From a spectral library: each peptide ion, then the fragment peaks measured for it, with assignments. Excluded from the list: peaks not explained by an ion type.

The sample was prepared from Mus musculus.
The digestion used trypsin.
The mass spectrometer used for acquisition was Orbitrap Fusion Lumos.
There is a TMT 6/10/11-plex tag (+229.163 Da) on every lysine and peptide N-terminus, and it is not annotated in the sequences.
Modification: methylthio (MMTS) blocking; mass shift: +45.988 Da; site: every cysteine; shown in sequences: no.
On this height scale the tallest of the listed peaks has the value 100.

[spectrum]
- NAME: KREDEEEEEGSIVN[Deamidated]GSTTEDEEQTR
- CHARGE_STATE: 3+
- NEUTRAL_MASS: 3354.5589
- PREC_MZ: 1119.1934
peak|m/z|интенсивность|отнесение
1|158.092|8|y1-NH3
2|175.119|25|y1
3|230.170|22|whole tag
4|276.166|14|y2
5|404.225|13|y3
6|485.787|8|b4-NH3^2
7|494.303|59|b4^2
8|533.268|15|y4
9|558.823|11|b5^2
10|623.345|19|b6^2
11|662.310|53|y5
12|679.354|10|b7-NH3^2
13|687.867|11|b7^2
14|752.389|14|b8^2
15|760.314|5|y6-NH3
16|777.338|12|y6
17|808.393|7|b9-NH3^2
18|816.909|27|b9^2
19|845.420|33|b10^2
20|879.931|40|b11-H2O^2
21|888.936|48|b11^2
22|906.379|7|y7
23|936.475|12|b12-H2O^2
24|936.973|20|b12-NH3^2
25|945.479|35|b12^2
26|987.598|13|b4
27|995.011|18|b13^2
28|995.512|29|b13^2 iso1
29|1007.426|11|y8
30|1043.527|9|b14-H2O^2
31|1052.526|69|b14^2
32|1053.027|100|b14^2 iso1
33|1081.041|5|b15^2
34|1108.472|8|y9
35|1113.188|6|prec-H2O^3
36|1113.524|24|prec-NH3^3
37|1195.508|6|y10
38|1234.519|7|y11-H2O
39|1252.529|58|y11
40|1347.630|6|b20^2
41|1349.543|9|y12-H2O
42|1367.555|27|y12
43|1466.626|10|y13
ID confidence: 0.99